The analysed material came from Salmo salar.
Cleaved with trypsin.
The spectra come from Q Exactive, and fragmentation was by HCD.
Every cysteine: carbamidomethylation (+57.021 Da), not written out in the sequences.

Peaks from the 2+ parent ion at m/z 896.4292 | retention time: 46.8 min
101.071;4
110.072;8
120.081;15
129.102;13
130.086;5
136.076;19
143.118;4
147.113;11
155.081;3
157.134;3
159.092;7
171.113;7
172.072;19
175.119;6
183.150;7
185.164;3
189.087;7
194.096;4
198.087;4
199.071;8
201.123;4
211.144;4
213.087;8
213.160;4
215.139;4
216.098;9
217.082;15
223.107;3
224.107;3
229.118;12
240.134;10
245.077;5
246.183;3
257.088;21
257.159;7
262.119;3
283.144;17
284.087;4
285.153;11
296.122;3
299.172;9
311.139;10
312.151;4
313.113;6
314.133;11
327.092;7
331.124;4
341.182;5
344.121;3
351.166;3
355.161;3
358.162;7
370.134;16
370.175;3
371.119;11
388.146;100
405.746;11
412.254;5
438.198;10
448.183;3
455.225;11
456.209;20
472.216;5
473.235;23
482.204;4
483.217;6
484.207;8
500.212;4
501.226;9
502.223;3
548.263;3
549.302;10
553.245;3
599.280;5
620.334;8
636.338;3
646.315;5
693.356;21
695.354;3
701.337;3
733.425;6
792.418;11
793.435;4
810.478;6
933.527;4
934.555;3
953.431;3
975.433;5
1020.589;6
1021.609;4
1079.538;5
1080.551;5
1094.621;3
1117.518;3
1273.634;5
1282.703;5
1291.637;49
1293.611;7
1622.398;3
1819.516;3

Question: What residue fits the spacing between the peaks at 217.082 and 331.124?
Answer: The distance between the peaks is 114.042, which fits the residue mass of asparagine (N), 114.043.

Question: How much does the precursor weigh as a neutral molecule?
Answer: 1790.844 Da, found by subtracting 1.00728 from the m/z and multiplying the difference by 2.

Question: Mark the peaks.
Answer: y1 +K at 147.113, y2 +V at 246.183, y6 at 636.338, y7 +G at 693.356, y8 +V at 792.418, y10 +TW at 1079.538, y12 +PD at 1291.637, y12(2+) at 646.315, b2 +DT at 217.082, b3 +N at 331.124, b4 +G at 388.146, b5 +I at 501.226, y1-H2O at 129.102, y1-NH3 at 130.086, y12-H2O at 1273.634, b2-H2O at 199.071, b3-H2O at 313.113, b4-H2O at 370.134, b4-NH3 at 371.119, b5-H2O at 483.217, b5-NH3 at 484.207, a2 at 189.087, a5 at 473.235, internal-GGF at 262.119, internal-NGI at 285.153, internal-PDT-H2O at 296.122, internal-PDT at 314.133, internal-PDTW at 500.212, internal-PDTWV at 599.280, F immonium at 120.081, W immonium at 159.092, y10+i at 1080.551

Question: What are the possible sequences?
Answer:
1. DTNGIPDTWVGGFDAVK - almost certain